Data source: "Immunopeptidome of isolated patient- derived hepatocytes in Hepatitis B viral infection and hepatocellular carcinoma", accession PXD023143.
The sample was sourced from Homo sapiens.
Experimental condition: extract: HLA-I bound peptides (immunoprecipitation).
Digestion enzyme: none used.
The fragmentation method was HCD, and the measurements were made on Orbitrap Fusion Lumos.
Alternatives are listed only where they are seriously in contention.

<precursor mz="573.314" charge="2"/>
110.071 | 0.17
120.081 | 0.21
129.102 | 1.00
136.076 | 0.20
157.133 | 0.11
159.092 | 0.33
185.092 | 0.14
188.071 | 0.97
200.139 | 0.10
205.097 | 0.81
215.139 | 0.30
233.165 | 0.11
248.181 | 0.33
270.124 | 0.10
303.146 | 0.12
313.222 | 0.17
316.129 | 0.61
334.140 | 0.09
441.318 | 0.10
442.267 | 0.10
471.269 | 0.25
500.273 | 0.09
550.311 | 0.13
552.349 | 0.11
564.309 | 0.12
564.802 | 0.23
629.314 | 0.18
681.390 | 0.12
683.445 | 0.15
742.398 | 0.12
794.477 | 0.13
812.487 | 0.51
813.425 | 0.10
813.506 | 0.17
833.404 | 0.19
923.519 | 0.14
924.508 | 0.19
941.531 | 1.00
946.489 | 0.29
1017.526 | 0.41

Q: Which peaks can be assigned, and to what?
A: y(1) (205.097) | y(2) (334.140) | y(6) (833.404) | y(7) (946.489) | y(8) (1017.526) | b(2) (200.139) | b(3) (313.222) | b(4) (441.318) | b(6) (683.445) | b(7) (812.487) | b(8) (941.531) | b(8)^2 (471.269) | y(2)-18 (316.129) | b(5)-18 (552.349) | b(7)-18 (794.477) | b(8)-18 (923.519) | b(8)-17 (924.508) | precursor-18^2 (564.309) | precursor-17^2 (564.802) | int. AIKE (442.267) | int. KELE (500.273) | immonium W (159.092)

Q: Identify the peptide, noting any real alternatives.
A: KAIKELEEW 0.99